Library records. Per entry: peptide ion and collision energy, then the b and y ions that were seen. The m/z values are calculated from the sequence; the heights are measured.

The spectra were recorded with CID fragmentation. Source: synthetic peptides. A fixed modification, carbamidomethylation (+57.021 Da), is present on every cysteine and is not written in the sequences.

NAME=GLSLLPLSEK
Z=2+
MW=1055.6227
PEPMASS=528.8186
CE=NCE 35
#Mass	I	ion
573.3243	999	y5
686.4083	539	y6
484.3130	519	b5
886.5244	370	y8
443.7658	300	y8^2
799.4924	140	y7
371.2289	110	b4
258.1448	80	b3
171.1128	60	b2
363.1874	50	y3
343.7078	40	y6^2
694.4498	40	b7
500.3079	10	y9^2
910.5244	10	b9
//

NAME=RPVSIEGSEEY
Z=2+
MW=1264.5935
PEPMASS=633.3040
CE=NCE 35
#Mass	I	ion
542.7671	999	b10^2
955.4843	380	b9
1084.5270	350	b10
682.3882	240	b6
553.3456	200	b5
826.3465	190	y7
478.2458	140	b9^2
713.2625	90	y6
739.4097	80	b7
353.2296	70	b3
584.2198	60	y5
311.1237	50	y2
440.1664	50	y3
182.0812	40	y1
913.3785	40	y8
254.1611	30	b2
413.7245	20	b8^2
527.1984	20	y4
1012.4470	20	y9
//

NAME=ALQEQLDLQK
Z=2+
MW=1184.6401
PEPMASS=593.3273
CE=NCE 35
#Mass	I	ion
501.2667	999	y8^2
503.2824	959	y4
873.4677	639	y7
683.3723	490	b6
616.3665	420	y5
744.4250	300	y6
1039.5419	280	b9
388.2554	250	y3
570.2882	240	b5
1001.5262	230	y8
911.4833	200	b8
442.2296	190	b4
798.3992	190	b7
313.1870	170	b3
275.1714	100	y2
557.8088	100	y9^2
185.1284	60	b2
372.7162	30	y6^2
//

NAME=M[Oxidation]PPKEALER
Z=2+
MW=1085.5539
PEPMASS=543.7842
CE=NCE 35
#Mass	I	ion
421.7402	999	y7^2
842.4730	837	y7
470.2432	459	b4
617.3253	432	y5
488.2827	270	y4
745.4203	189	y6
912.4495	162	b8
599.2858	108	b5
175.1190	81	y1
245.0954	81	b2
417.2456	81	y3
939.5258	81	y8
304.1616	54	y2
373.2138	54	y6^2
670.3229	54	b6
783.4069	27	b7
//

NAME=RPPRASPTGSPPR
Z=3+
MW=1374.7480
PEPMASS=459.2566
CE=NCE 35
#Mass	I	ion
610.3307	999	y12^2
504.2727	422	b10^2
513.2780	278	y5
601.3254	268	b12^2
561.8044	196	y11^2
711.3784	165	y7
254.1611	155	b2
369.2245	144	y3
614.3256	113	y6
333.1957	93	b6^2
356.1928	93	y7^2
175.1190	62	y1
552.7991	62	b11^2
432.2459	51	b8^2
869.4476	51	y9
289.6797	41	b5^2
798.4105	41	y8
272.1717	31	y2
351.2139	31	b3
185.1159	21	y3^2
435.2274	21	y9^2
381.7221	10	b7^2
//

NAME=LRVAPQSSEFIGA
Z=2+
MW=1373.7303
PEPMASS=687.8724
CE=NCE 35
#Mass	I	ion
614.8379	999	b11^2
558.2958	480	b10^2
643.3486	370	b12^2
665.4093	370	b6
1115.5844	220	b10
440.2980	160	b4
935.4469	120	y9
968.5160	100	b9
260.1605	50	y3
407.2289	50	y4
484.7616	50	b9^2
536.2715	40	y5
839.4734	30	b8
1006.4840	30	y10
270.1924	20	b2
623.3035	20	y6
710.3356	20	y7
1228.6685	20	b11
752.4413	10	b7
838.3941	10	y8
//

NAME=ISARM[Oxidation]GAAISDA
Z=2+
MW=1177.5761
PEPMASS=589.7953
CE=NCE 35
#Mass	I	ion
545.2715	999	b11^2
887.4767	939	b9
444.2420	310	b9^2
774.3927	300	b8
292.1139	280	y3
487.7580	230	b10^2
575.2970	230	b5
703.3556	150	b7
476.2351	140	y5
405.1980	130	y4
533.2533	120	y11^2
387.7000	100	b8^2
974.5088	90	b10
489.7373	60	y10^2
751.3291	60	y8
205.0819	50	y2
428.2616	50	b4
547.2722	50	y6
978.4673	40	y10
201.1234	30	b2
316.6629	30	b6^2
632.3185	20	b6
907.4302	20	y9
1065.4994	20	y11
604.2937	10	y7
//

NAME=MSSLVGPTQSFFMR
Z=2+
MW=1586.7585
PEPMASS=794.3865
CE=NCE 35
#Mass	I	ion
1070.5088	999	y9
1013.4873	290	y8
1169.5771	170	y10
518.2643	140	b5
687.3283	50	y5
453.2278	40	y3
575.2858	40	b6
585.2922	40	y10^2
641.8343	40	y11^2
685.3503	40	y12^2
419.1959	30	b4
600.2963	30	y4
306.1594	20	y2
815.3868	20	y6
901.4448	20	b9
728.8663	10	y13^2
773.3862	10	b8
988.4768	10	b10
1135.5452	10	b11
1282.6613	10	y11
1413.6542	10	b13
//

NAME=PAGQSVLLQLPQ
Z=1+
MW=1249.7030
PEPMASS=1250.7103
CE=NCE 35
#Mass	I	ion
1007.5884	999	b10
894.5043	250	b9
766.4457	80	b8
1104.6411	50	b11
653.3617	40	b7
354.1772	10	b4
540.2776	10	b6
598.3559	10	y5
711.4399	10	y6
//